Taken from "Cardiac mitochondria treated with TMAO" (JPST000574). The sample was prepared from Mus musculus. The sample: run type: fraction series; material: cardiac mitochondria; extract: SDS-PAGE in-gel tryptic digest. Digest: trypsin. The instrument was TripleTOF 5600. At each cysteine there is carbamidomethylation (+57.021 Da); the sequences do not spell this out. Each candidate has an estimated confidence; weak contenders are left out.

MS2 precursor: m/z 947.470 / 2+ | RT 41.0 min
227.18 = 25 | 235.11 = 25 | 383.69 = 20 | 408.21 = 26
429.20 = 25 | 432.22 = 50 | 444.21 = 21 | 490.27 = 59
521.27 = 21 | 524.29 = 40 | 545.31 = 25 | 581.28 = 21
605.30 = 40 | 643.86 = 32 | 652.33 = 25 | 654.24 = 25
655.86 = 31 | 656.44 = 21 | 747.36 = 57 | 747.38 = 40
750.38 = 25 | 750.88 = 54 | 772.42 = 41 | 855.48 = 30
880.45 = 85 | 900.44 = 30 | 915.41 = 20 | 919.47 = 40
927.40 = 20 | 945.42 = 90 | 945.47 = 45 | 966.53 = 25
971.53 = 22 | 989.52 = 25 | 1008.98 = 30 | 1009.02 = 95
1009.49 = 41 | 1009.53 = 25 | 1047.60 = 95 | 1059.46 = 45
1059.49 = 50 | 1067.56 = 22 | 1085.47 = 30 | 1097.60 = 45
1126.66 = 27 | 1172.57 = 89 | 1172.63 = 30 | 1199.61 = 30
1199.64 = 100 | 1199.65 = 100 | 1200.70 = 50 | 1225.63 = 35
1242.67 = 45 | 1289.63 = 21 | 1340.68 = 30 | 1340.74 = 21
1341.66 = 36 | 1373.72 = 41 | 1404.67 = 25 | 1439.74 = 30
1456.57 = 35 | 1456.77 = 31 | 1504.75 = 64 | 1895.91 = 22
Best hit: DFKVDQEIM[Oxidation]NIIQER
P(correct): 90%
Elemental formula: C81H132N22O28S
Monoisotopic mass: 1892.9302 Da
Bond coverage: 6 of 14
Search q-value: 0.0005
Source protein: NADH dehydrogenase [ubiquinone] 1 beta subcomplex subunit 10 (Ndufb10, Q9DCS9)
Precursor neutral mass: 1892.925 Da
Labelled peaks:
| m/z | ion |
|---|---|
| 490.27 | b4+ |
| 432.22 | y3+ |
| 1097.60 | y9-CH4SO+ |
| 772.42 | y6+ |
| 605.30 | b5+ |
| 919.47 | y7+ |
| 1340.68 | y11-CH4SO+ |
| 1439.74 | y12-CH4SO+ |
| 545.31 | y4+ |
| 1404.67 | y11+ |
| 1289.63 | y10+ |